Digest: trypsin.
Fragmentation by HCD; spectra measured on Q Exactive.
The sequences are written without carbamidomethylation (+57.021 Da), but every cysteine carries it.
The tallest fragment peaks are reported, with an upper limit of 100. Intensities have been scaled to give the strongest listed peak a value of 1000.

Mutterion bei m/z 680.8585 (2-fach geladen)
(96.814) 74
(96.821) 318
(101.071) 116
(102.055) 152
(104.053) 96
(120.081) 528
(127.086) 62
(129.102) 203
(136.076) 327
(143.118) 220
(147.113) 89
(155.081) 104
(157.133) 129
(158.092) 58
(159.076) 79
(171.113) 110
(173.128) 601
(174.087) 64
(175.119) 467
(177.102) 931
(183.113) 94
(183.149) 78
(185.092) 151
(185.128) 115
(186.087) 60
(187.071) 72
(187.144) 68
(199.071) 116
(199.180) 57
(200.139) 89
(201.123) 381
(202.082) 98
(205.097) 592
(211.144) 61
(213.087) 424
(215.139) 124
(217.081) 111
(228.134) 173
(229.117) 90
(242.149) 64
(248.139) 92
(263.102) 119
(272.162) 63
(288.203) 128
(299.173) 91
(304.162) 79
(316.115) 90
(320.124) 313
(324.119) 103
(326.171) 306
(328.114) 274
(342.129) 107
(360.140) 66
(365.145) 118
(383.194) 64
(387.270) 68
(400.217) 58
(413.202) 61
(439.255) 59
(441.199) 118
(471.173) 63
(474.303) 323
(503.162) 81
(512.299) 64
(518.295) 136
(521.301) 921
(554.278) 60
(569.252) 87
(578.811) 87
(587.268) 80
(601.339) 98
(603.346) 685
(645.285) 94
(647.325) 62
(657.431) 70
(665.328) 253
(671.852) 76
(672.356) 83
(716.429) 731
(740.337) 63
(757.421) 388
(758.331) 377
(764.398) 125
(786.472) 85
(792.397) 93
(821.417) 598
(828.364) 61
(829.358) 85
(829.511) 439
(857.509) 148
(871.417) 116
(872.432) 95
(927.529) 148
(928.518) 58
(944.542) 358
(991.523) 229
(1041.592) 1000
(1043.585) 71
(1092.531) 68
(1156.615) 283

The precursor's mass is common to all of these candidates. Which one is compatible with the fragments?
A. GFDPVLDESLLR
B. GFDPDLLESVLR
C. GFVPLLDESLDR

The answer is B. Count the b and y ions that match: 9 for A, 15 for B and 5 for C.

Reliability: firm, 99%
What each peak is: 102.055 = imm. E | 120.081 = imm. F | 158.092 = y1-NH3 | 175.119 = y1 | 177.102 = a2 | 185.092 = int(DP-CO) | 199.071 = int(ES-H2O) | 201.123 = int(DL-CO) | 205.097 = b2 | 213.087 = int(DP) | 217.081 = int(ES) | 229.117 = int(DL) | 263.102 = int(FD) | 288.203 = y2 | 320.124 = b3 | 326.171 = int(PDL) | 328.114 = int(DPD) | 387.270 = y3 | 439.255 = int(PDLL) | 441.199 = int(DPDL) | 474.303 = y4 | 512.299 = y9-H2O²⁺ | 521.301 = y9²⁺ | 578.811 = y10²⁺ | 603.346 = y5 | 645.285 = b6 | 671.852 = prec-H2O²⁺ | 672.356 = prec-H2O²⁺ iso1 | 716.429 = y6 | 829.511 = y7 | 944.542 = y8 | 1041.592 = y9 | 1156.615 = y10